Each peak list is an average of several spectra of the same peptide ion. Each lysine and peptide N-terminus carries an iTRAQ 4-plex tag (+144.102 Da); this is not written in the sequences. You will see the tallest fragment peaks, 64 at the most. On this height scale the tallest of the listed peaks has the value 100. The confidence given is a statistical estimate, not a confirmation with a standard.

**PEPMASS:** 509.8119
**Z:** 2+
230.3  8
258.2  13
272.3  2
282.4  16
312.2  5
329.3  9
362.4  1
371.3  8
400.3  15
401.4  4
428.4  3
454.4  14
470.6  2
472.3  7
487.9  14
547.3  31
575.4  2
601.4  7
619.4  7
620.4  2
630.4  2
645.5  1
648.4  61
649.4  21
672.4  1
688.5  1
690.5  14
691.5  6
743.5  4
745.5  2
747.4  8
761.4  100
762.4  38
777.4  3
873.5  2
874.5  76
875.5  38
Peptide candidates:
* LLTFAGPR, 0.99
Mods: only the fixed ones
Chemical formula: C45[13C]3H79N12[15N]O11
Theoretical neutral mass: 1017.6093 Da
Share of listed intensity explained: 70%
Backbone bonds with an ion: 6 of 7
From protein: Protein HIGH CHLOROPHYLL FLUORESCENCE PHENOTYPE 244, chloroplastic (HCF244, O65502)
Taxon: Arabidopsis thaliana
Order not shown by the fragments: P7-R8
What each peak is: 230.3: a1, 258.2: b1, 312.2: y3-NH3, 329.3: y3, 371.3: b2, 400.3: y4, 401.4: y4 isotope, 454.4: b3-H2O, 472.3: b3, 547.3: y5, 601.4: b4-H2O, 619.4: b4, 620.4: b4 isotope, 630.4: y6-H2O, 648.4: y6, 649.4: y6 isotope, 672.4: b5-H2O, 690.5: b5, 691.5: b5 isotope, 743.5: y7-H2O, 747.4: b6, 761.4: y7, 762.4: y7 isotope

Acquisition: Organism: Arabidopsis thaliana. Tandem mass spectra were obtained by CID. The fragment scans are low resolution (about ±0.5 m/z).